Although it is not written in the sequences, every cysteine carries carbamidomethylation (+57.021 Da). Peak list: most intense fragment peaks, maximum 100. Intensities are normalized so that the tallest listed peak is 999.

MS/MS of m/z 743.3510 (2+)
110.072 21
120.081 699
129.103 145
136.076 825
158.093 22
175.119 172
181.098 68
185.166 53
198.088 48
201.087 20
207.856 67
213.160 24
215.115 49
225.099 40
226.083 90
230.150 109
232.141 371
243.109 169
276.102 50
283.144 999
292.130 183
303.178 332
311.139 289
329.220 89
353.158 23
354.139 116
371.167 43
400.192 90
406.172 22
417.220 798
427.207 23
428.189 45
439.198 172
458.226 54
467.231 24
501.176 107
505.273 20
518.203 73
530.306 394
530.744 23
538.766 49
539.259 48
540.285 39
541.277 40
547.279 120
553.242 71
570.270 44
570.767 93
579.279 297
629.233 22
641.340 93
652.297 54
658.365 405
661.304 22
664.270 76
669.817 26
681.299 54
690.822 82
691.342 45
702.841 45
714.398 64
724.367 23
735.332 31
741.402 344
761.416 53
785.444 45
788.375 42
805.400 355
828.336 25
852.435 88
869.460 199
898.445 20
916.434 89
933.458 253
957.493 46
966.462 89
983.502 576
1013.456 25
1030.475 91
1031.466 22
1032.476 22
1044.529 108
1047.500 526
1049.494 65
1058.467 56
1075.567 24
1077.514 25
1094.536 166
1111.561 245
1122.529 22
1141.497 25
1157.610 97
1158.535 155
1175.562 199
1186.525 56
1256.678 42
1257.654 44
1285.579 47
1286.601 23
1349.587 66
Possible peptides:
1. FYQNQM[Oxidation]QINAGR [secure]
PTMs: oxidation on M6
Molecular formula: C63H96N20O20S
Theoretical neutral mass: 1484.6830 Da
Order not fixed by the main ion series: none
Ion assignments: 283.144 is a2 | 136.076 is Y immonium | 417.220 is y4 | 120.081 is F immonium | 983.502 is y9-CH4SO | 1047.500 is y9 | 658.365 is y6 | 530.306 is y5 | 232.141 is y2 | 805.400 is y7 | 741.402 is y7-CH4SO | 303.178 is y3 | 311.139 is b2 | 933.458 is y8 | 1111.561 is y10-CH4SO | 869.460 is y8-CH4SO | 1175.562 is y10 | 292.130 is internal-YQ | 439.198 is b3 | 175.119 is y1 | 243.109 is internal-QN | 1158.535 is y10-NH3 | 641.340 is y6-NH3 | 1030.475 is y9-NH3 | 400.192 is y4-NH3 | 916.434 is y8-NH3 | 664.270 is b5-NH3 | 518.203 is internal-QNQM[Oxidation] | 553.242 is b4 | 681.299 is b5 | 276.102 is internal-QM[Oxidation] | 215.115 is y2-NH3 | 371.167 is internal-QNQ | 788.375 is y7-NH3 | 669.817 is y11++ | 828.336 is b6 | 467.231 is y8++ | 406.172 is internal-YQN | 661.304 is y11-NH3++ | 158.093 is y1-NH3

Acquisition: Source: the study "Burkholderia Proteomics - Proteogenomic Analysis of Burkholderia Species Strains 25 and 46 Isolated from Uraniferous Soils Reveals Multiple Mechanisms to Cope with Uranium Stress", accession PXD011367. Sample source (organism): Burkholderia sp. H5.7(2011). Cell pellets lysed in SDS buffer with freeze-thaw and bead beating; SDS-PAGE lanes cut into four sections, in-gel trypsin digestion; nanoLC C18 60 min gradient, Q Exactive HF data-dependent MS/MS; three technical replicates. Recorded for this sample: strain: SRS-46; genome: SAMN08567954; material: cells; treatment: untreated (no uranium); dose: 0 µM uranium; time: 1 day; medium: 4 M medium with 0.04% yeast extract. The peptides come from proteins digested with trypsin.